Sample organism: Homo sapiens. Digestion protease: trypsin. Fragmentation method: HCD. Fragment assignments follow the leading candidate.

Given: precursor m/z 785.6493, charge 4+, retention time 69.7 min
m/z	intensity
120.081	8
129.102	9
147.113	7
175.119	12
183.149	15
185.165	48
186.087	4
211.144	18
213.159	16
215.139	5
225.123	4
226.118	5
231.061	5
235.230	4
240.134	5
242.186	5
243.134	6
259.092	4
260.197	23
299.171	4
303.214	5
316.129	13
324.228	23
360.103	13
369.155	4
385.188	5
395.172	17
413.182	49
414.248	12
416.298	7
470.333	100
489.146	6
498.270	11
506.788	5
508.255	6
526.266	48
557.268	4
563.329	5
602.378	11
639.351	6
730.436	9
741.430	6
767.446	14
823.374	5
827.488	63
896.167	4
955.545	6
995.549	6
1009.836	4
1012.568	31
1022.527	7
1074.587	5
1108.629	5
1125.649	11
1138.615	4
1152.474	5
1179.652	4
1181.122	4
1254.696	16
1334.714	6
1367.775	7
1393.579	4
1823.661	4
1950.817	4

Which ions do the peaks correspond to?
- 120.081: imm F
- 175.119: y1
- 185.165: a2
- 213.159: b2
- 299.171: LGQ internal
- 303.214: y2
- 360.103: DDE internal
- 414.248: y6^2
- 416.298: y3
- 489.146: DDEE internal
- 498.270: y8-NH3^2
- 506.788: y8^2
- 563.329: y9^2
- 602.378: y4
- 730.436: y5
- 827.488: y6
- 955.545: y7
- 995.549: y8-NH3
- 1012.568: y8
- 1108.629: y9-NH3
- 1125.649: y9
- 1138.615: y18^2
- 1254.696: y10
- 1367.775: y11

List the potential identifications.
{"IVDDEEYEKKDNFFIELGQPQWLKR": 0.99}

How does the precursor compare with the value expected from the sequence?
Using the theoretical m/z of 785.6488, one obtains an error of +0.6 ppm.

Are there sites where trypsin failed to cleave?
Count: 3. Location: after K9, K10 and K24.

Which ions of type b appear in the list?
b2.